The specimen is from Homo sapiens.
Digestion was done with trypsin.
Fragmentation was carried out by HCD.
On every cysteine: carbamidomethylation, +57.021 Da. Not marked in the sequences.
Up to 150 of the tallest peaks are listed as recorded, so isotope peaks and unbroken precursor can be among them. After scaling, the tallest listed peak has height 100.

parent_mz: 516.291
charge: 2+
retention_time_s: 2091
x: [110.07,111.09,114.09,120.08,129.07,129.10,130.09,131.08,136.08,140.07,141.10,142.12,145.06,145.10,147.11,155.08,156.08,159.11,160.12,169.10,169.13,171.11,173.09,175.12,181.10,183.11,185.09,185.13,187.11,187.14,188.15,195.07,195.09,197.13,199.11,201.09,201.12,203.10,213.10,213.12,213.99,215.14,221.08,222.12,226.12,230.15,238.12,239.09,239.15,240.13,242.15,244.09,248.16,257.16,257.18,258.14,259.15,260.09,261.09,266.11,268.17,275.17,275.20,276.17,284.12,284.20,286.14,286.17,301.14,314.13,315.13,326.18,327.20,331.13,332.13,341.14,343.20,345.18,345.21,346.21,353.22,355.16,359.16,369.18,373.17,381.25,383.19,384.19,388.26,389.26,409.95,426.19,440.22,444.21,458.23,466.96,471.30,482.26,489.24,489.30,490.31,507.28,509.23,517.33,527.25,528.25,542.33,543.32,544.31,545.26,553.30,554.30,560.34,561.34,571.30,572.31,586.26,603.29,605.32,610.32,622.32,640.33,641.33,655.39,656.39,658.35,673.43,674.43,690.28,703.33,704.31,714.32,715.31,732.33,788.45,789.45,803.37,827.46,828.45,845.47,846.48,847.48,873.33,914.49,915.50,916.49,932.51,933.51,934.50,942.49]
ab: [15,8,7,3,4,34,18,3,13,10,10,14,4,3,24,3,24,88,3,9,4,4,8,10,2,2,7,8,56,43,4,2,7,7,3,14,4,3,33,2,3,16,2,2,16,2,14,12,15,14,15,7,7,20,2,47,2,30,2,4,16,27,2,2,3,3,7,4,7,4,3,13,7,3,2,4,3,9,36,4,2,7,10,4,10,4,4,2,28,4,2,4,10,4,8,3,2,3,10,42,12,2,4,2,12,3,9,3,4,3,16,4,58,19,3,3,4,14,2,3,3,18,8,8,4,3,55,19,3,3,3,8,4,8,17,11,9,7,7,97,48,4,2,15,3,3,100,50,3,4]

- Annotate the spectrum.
  147.11  y1+ +K
275.17  y2+ +Q
388.26  y3+ +I
489.30  y4+ +T
560.34  y5+ +A
673.43  y6+ +L
788.45  y7+ +N[Deamidated]
845.47  y8+ +G
932.51  y9+ +S
187.11  b2+ +VS
359.16  b4+ +GN[Deamidated]
129.10  y1-H2O+
130.09  y1-NH3+
257.16  y2-H2O+
258.14  y2-NH3+
542.33  y5-H2O+
827.46  y8-H2O+
828.45  y8-NH3+
914.49  y9-H2O+
169.10  b2-H2O+
226.12  b3-H2O+
341.14  b4-H2O+
159.11  a2+
145.06  internal SG
145.10  internal AT-CO
155.08  internal AT-H2O
173.09  internal AT
185.13  internal LA
187.14  internal TI-CO
197.13  internal TI-H2O
215.14  internal TI
242.15  internal IQ
260.09  internal SGN[Deamidated]
268.17  internal LAT-H2O
286.14  internal GN[Deamidated]L
286.17  internal LAT
343.20  internal TIQ
373.17  internal SGN[Deamidated]L
160.12  a2+ isotope
188.15  internal TI-CO isotope
259.15  y2-NH3+ isotope
261.09  internal SGN[Deamidated] isotope
276.17  y2+ isotope
389.26  y3+ isotope
490.31  y4+ isotope
561.34  y5+ isotope
674.43  y6+ isotope
789.45  y7+ isotope
846.48  y8+ isotope
847.48  y8+ 2nd isotope
915.50  y9-H2O+ isotope
933.51  y9+ isotope
934.50  y9+ 2nd isotope

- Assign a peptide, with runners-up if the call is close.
  VSGN[Deamidated]LATIQK (99%)

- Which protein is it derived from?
  Rho GTPase-activating protein 15 (ARHGAP15, Q53QZ3), residues 318 to 327.

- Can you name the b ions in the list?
  b2 and b4.